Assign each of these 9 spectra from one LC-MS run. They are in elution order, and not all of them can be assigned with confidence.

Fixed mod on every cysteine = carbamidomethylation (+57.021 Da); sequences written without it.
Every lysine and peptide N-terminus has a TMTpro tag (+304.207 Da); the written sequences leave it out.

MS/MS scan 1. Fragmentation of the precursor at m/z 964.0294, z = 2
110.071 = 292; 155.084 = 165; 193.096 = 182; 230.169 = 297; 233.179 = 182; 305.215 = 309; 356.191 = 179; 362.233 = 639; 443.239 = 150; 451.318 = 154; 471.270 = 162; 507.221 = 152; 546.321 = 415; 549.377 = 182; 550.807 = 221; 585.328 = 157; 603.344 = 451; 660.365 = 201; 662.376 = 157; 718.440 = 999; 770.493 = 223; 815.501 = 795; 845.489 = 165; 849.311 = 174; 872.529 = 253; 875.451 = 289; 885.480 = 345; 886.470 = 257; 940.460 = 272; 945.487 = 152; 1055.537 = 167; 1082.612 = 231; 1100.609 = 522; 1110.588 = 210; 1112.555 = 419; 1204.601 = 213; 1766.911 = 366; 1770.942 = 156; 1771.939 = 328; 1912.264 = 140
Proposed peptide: GPSGPQGP(ox)GGPP(ox)GPK (leaning)
Ions assigned: y_4 = 718.440; y_5 = 815.501; b_1 = 362.233; b_4 = 603.344; b_10 = 1112.555; b_3 = 546.321; b_7 = 885.480; tag ion = 305.215; y_6 = 872.529; b_9 = 1055.537; b_4-H2O = 585.328; y_1 = 451.318

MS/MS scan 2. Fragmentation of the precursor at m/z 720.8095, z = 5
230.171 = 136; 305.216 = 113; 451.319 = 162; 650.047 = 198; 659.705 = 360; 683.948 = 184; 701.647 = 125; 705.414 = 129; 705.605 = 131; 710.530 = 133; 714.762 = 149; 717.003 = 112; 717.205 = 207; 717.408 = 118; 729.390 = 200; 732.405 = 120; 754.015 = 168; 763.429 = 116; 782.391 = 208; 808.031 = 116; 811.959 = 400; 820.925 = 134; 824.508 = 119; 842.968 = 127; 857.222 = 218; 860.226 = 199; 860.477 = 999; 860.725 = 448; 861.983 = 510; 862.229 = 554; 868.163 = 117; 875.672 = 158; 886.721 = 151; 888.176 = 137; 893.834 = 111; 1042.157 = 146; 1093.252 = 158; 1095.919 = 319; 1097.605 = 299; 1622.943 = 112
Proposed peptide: SSSTDQKDSKPPEKATEDK at M+1 (tentative)
Ions assigned: y_9^2 = 811.959; b_10^3 = 659.705; b_5 = 782.391; prec-NH3^5 = 717.205; b_8^2 = 729.390; y_1 = 451.319; y_11^3 = 714.762; prec-NH3^5 13C = 717.408; y_8^2 = 763.429; tag ion = 305.216; prec-H2O^5 = 717.003; y_9 = 1622.943

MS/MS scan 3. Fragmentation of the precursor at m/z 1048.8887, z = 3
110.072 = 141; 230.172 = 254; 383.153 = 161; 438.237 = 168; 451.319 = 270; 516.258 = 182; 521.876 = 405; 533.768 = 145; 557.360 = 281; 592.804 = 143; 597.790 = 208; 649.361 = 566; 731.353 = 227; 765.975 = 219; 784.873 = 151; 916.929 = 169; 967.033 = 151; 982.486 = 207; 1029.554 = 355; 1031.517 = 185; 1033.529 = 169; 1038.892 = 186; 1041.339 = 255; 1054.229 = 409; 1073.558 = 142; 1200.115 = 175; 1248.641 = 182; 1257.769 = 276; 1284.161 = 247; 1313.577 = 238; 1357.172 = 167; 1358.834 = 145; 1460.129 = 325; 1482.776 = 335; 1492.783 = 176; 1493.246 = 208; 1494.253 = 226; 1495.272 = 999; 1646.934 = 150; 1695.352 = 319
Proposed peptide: SWAPESSYSSISEATGSETKK (fairly confident)
Modifications: only the fixed ones
Molecular formula: C119[13C]21H221N27[15N]6O47
Calculated mass: 3143.6444 Da
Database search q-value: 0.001
Ions assigned: b_3 = 649.361; y_4^2 = 557.360; y_6 = 1257.769; y_1 = 451.319; y_19^2 = 1284.161; b_7-H2O = 1031.517; y_18^2 = 1248.641; y_17^2 = 1200.115; y_13^2 = 967.033; y_7 = 1358.834

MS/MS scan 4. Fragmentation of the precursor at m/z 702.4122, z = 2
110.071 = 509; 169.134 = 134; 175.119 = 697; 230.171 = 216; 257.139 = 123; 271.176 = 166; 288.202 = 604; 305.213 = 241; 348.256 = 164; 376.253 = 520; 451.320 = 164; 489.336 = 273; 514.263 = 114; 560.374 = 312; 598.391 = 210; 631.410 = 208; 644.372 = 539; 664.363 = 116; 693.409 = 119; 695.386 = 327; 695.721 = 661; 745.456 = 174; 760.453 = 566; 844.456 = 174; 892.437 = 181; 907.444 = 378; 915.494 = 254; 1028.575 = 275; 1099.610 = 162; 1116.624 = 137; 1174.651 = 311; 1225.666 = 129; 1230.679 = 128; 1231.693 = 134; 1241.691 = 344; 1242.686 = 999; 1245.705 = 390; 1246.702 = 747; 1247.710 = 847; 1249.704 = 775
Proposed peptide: ALAAELNQ(deam)LR (fairly confident) / ALAAELN(deam)QLR (doubtful)
Positional isomers that this scan does not fully resolve.
Modifications: deamidation on Q8
Molecular formula: C55[13C]7H107N15[15N]2O19
Calculated mass: 1402.8105 Da
Ions assigned, taking the likeliest candidate: y_1 = 175.119; y_2 = 288.202; b_5 = 760.453; y_5 = 644.372; b_1 = 376.253; b_3 = 560.374; y_9 = 1028.575; b_2 = 489.336; y_8 = 915.494; tag ion = 305.213; b_4 = 631.410; y_7 = 844.456; y_2-NH3 = 271.176; a_1 = 348.256; b_8 = 1116.624; prec-H2O^2 = 693.409; y_4-NH3 = 514.263

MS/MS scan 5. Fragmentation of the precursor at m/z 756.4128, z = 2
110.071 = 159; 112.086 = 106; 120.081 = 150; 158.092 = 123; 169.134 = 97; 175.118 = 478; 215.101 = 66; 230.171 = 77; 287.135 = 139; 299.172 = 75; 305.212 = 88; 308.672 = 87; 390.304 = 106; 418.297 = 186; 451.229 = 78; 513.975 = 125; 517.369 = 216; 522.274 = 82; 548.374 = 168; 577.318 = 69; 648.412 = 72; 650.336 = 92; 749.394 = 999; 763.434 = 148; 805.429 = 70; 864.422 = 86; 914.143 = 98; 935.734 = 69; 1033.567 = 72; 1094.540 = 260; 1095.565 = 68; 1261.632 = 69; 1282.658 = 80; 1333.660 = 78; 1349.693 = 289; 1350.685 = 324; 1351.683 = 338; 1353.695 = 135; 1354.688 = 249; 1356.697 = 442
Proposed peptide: LVMDVQAFER (confident)
Modifications: only the fixed ones
Molecular formula: C61[13C]7H111N15[15N]2O19S
Calculated mass: 1510.8138 Da
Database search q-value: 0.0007
Ions assigned: y_6 = 749.394; y_1 = 175.118; y_9 = 1094.540; b_2 = 517.369; b_1 = 418.297; imm. F = 120.081; b_4 = 763.434; y_2-NH3 = 287.135; y_1-NH3 = 158.092; a_1 = 390.304; imm. R-NH3 = 112.086; y_5 = 650.336; tag ion = 305.212; y_7 = 864.422; y_4 = 522.274; y_3 = 451.229; int. VQA = 299.172; b_3 = 648.412; int. DV = 215.101

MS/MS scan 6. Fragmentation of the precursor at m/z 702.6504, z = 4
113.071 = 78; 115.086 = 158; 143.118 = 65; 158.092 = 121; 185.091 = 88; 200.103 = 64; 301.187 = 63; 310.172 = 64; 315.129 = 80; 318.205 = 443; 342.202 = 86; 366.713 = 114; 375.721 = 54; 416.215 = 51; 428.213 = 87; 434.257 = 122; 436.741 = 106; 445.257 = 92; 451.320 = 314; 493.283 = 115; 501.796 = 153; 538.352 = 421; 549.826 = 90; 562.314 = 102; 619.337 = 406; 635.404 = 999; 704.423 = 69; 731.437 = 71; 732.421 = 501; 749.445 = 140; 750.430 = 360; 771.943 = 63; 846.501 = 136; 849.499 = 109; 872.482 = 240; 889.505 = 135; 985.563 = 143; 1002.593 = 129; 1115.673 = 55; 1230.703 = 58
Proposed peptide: EQ(deam)GLRLLDAQLSTGGIVDPSK at M+1 (fairly confident)
Modifications: deamidation on Q2
Molecular formula: C110[13C]14H210N28[15N]4O40
Calculated mass: 2805.5733 Da
Ions assigned: y_3 = 635.404; y_4-H2O = 732.421; y_3^2 = 318.205; y_2 = 538.352; y_4 = 750.430; y_1 = 451.320; b_5-NH3 = 872.482; b_6^2 = 501.796; b_6-NH3 = 985.563; b_5 = 889.505; b_6 = 1002.593; b_1 = 434.257; b_6-NH3^2 = 493.283; y_4-H2O^2 = 366.713; y_5 = 849.499; b_5-NH3^2 = 436.741; b_5^2 = 445.257; b_7-NH3^2 = 549.826; int. PS = 185.091; int. LDAQ = 428.213; int. LLD = 342.202; int. DAQ = 315.129; int. AQ = 200.103; b_11^2 = 771.943; b_8 = 1230.703; b_7 = 1115.673; y_4^2 = 375.721

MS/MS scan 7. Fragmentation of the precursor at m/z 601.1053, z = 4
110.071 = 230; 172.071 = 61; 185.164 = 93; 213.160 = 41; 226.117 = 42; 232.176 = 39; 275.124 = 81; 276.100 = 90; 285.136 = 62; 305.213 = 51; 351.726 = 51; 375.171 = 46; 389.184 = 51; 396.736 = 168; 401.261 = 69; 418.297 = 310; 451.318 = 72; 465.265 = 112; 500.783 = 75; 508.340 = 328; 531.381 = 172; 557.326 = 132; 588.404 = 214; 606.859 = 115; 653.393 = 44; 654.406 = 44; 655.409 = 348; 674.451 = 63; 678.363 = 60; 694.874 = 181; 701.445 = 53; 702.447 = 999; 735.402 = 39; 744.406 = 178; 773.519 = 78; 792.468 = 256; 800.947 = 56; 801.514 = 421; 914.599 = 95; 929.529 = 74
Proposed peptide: unidentified

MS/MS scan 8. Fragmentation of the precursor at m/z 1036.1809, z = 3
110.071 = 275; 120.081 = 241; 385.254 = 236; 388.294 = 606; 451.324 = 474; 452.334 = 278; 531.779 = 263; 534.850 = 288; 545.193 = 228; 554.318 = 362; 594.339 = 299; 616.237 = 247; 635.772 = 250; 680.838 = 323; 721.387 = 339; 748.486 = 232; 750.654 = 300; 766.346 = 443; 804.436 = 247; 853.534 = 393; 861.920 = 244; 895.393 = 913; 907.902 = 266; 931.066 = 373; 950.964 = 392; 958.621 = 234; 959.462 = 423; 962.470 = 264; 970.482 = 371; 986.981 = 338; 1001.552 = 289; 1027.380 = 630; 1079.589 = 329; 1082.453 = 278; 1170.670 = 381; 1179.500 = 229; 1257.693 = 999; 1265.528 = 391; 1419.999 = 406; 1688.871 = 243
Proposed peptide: DCWEEGPQLDNSISGLAACVLTLPR at M+1 (tentative)
Ions assigned: y_12 = 1257.693; b_4 = 895.393; b_3 = 766.346; y_11 = 1170.670; y_3 = 385.254

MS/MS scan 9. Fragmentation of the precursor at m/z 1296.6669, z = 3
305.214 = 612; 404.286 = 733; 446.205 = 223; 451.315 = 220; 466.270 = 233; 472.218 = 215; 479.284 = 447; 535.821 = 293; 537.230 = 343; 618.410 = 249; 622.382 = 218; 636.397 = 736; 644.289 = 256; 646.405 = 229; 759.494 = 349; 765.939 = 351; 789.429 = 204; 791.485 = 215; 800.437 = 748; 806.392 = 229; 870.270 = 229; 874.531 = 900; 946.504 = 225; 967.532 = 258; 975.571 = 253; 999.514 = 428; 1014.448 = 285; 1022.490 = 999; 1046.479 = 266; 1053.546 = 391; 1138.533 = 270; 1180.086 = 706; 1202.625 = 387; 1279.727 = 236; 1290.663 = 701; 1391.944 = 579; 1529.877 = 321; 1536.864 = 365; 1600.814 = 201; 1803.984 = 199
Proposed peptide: VLELDTLVDNLSIDPSSGDIWVGCHPN(deam)GQK (fairly confident)
Modifications: deamidation on N27
Molecular formula: C158[13C]14H273N39[15N]4O56S
Calculated mass: 3886.9908 Da
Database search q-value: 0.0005
Ions assigned: y_16^2 = 1022.490; b_5 = 874.531; y_3 = 636.397; b_1 = 404.286; y_19^2 = 1180.086; prec-H2O^3 = 1290.663; tag ion = 305.214; b_4 = 759.494; b_11 = 1529.877; b_6 = 975.571; a_3 = 618.410; b_3 = 646.405; y_1 = 451.315; int. GDIW = 472.218; y_11 = 1600.814

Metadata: The analysed material came from Homo sapiens. Sample conditions: run type: fraction series; material: spinal cord tissue; extract: high-pH reversed-phase peptide fraction; fraction: 86. Proteolytic enzyme: trypsin. The spectra come from Orbitrap Astral, and fragmentation was by HCD.